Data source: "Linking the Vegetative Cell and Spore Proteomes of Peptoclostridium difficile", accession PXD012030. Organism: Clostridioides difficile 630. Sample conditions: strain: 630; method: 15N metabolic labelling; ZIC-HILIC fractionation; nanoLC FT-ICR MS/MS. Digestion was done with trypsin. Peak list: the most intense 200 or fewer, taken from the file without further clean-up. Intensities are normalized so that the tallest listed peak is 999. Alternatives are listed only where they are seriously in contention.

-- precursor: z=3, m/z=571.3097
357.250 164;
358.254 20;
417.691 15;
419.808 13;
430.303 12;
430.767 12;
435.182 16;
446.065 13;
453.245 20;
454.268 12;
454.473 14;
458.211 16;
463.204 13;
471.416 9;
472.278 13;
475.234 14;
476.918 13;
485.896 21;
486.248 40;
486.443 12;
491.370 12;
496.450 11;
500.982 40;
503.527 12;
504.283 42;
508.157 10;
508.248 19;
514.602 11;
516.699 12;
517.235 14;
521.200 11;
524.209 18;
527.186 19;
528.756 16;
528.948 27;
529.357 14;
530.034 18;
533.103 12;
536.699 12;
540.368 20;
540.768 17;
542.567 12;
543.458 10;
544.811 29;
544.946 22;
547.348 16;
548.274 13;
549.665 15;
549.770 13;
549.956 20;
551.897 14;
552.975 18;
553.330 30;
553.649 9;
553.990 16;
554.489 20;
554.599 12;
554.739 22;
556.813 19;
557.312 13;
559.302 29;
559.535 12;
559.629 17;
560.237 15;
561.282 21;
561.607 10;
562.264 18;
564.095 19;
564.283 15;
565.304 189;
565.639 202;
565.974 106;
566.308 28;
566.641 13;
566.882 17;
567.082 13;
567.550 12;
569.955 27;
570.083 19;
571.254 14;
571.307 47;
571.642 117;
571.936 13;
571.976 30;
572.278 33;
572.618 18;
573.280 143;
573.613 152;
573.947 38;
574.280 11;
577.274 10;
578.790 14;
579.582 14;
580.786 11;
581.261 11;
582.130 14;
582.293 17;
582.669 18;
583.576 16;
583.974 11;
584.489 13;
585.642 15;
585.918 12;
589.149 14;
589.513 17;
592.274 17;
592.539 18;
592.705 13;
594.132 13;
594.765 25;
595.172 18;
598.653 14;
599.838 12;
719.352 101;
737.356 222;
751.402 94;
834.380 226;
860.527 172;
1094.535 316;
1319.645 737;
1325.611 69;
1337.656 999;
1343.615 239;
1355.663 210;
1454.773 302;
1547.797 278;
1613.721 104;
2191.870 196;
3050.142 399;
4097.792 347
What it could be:
1. EKNVEHDFLKDPIK: very likely, 90%
Modifications: none; Elemental formula: C77H122N20O24; Precursor error: +7.7 ppm; Intensity explained: 47%; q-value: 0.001; Protein's organism: Clostridioides difficile; Measured neutral mass: 1710.907 Da; Residues the ladder does not order: E1-K2, N3-E5, F8-K10, P12-K14
Peak annotations:
357.250 y3
472.278 y4
860.527 y7
430.767 y7++
556.813 y9++
1454.773 y12
737.356 b6
1355.663 b11
454.268 y4-H2O
453.245 b4-H2O
582.293 b5-H2O
719.352 b6-H2O
834.380 b7-H2O
417.691 b7-H2O++
1094.535 b9-H2O
1337.656 b11-H2O
1547.797 b13-H2O
565.304 p-H2O+++
571.307 p+++
504.283 int DFLK
358.254 y3 isotope
557.312 y9++ isotope
565.639 p-H2O+++ isotope
565.974 p-H2O+++ 2nd isotope
566.308 p-H2O+++ 3rd isotope